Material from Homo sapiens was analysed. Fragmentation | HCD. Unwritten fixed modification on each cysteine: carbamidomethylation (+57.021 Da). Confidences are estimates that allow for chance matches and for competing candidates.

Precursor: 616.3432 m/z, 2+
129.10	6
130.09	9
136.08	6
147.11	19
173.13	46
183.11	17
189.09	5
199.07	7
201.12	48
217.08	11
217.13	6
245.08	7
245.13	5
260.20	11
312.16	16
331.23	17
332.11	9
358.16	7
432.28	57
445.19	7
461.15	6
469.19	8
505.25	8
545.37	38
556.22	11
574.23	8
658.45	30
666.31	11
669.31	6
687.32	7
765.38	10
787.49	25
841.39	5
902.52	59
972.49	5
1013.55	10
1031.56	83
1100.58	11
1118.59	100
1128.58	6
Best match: ISEDELITAIK
How sure: confident, 99%
PTMs: none
Chemical formula: C54H94N12O20
Calculated mass: 1230.6707 Da
Intensity explained: 91%
Cleavages seen: 10 of 10
From protein: Reticulon-1 (RTN1, Q16799)
Residues: 351-361
Observed mass: 1230.672 Da
Stretches of unproven order: none
Fragment ions: y1-H2O at 129.10, y1-NH3 at 130.09, y1 at 147.11, a2 at 173.13, b2-H2O at 183.11, internal SE-CO at 189.09, internal SE-H2O at 199.07, b2 at 201.12, internal SE at 217.08, internal ED at 245.08, y2 at 260.20, b3-H2O at 312.16, y3 at 331.23, internal SED at 332.11, internal DEL at 358.16, y4 at 432.28, b4 at 445.19, internal SEDE at 461.15, y5 at 545.37, b5-H2O at 556.22, b5 at 574.23, y6 at 658.45, b6-H2O at 669.31, b6 at 687.32, y7 at 787.49, y8 at 902.52, b9 at 972.49, y9-H2O at 1013.55, y9 at 1031.56, y10-H2O at 1100.58, y10 at 1118.59